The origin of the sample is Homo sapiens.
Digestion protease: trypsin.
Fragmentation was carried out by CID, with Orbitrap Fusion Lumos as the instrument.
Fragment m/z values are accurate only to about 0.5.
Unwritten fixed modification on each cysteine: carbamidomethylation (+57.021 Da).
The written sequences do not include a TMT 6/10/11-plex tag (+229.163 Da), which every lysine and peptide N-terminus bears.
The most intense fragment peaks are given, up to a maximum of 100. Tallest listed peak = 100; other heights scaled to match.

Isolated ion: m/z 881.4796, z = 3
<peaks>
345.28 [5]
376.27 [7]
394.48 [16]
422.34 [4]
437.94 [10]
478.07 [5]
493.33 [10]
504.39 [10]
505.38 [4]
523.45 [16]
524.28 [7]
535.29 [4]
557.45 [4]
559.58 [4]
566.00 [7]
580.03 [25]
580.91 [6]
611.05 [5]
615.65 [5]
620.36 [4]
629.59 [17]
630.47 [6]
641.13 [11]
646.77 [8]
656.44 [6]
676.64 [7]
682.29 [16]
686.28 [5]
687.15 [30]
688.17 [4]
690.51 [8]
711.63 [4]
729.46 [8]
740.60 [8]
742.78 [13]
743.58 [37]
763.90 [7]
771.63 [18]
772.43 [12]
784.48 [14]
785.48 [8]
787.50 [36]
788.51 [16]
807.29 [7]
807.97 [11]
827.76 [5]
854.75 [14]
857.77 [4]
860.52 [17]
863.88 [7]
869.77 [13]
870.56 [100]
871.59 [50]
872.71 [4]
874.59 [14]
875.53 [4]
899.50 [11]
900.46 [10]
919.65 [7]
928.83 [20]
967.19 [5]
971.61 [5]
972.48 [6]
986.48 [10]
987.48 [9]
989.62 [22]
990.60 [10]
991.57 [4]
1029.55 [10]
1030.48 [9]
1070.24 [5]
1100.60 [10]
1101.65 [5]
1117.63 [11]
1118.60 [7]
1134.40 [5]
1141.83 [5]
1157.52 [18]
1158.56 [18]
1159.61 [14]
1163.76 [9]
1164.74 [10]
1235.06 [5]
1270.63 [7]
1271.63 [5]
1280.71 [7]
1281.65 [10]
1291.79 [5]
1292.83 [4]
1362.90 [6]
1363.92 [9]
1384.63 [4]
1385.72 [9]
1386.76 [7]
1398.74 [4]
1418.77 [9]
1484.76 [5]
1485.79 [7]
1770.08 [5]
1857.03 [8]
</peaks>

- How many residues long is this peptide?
  Residue count: 21.

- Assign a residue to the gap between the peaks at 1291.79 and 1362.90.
  Here the gap is 71.11, a match for alanine (A) with its residue mass of 71.04.

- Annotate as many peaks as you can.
  y1 = 376.27; y2 = 504.39; y4 = 690.51; y5 = 787.50; y5^2 = 394.48; y6 = 874.59; y6^2 = 437.94; y7 = 989.62; y8 = 1117.63; y9 = 1280.71; y9^2 = 641.13; y10^2 = 676.64; y12^2 = 740.60; y17^2 = 986.48; b3 = 557.45; b6 = 870.56; b9 = 1163.76; b10^2 = 611.05; b11 = 1291.79; b11^2 = 646.77; b12 = 1362.90; b12^2 = 682.29; b14^2 = 827.76; b16^2 = 928.83; b19^2 = 1070.24; b20^2 = 1134.40; y7-18 = 971.61; b16-18^2 = 919.65; y2 iso1 = 505.38; y5 iso1 = 788.51; b6 iso1 = 871.59; y6 iso1 = 875.53; y7 iso1 = 990.60; y8 iso1 = 1118.60; b11 iso1 = 1292.83

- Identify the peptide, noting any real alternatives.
  TLLNAQPPVGAAYQDSPGEQK
Certainty: 0.99

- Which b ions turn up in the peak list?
  b3, b6, b9, b10, b11, b12, b14, b16, b19 and b20.